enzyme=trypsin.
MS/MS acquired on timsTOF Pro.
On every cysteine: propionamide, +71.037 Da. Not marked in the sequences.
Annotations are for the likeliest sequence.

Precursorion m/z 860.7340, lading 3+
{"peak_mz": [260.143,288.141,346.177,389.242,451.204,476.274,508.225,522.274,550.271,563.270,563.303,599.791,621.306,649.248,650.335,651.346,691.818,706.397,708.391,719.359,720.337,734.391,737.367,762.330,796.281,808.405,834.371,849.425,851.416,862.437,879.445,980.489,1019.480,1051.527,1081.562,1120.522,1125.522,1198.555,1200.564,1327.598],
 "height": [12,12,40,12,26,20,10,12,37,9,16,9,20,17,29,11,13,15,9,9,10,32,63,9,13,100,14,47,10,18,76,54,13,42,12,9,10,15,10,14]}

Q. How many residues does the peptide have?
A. Length: 23 residues.

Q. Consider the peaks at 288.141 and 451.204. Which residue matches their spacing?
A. Measured gap 163.063 versus residue mass 163.063: a match to tyrosine (Y).

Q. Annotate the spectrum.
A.
389.24,y3 +LEK
476.27,y4 +S
563.30,y5 +S
650.34,y6 +S
737.37,y7 +S
808.41,y8 +A
879.45,y9 +A
980.49,y10 +T
1051.53,y11 +A
1198.56,y12 +M[+15.9949]
599.79,y12^2
1327.60,y13 +E
288.14,b2 +LC
451.20,b3 +Y
550.27,b4 +V
621.31,b5 +A
734.39,b6 +L
849.43,b7 +D
1125.52,b9 +FE
719.36,y7-H2O
720.34,y7-NH3
260.14,a2
522.27,a4
706.40,a6
508.23,internal CYVA

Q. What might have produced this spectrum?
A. LCYVALDFEQEM[+15.9949]ATAASSSSLEK (0.99)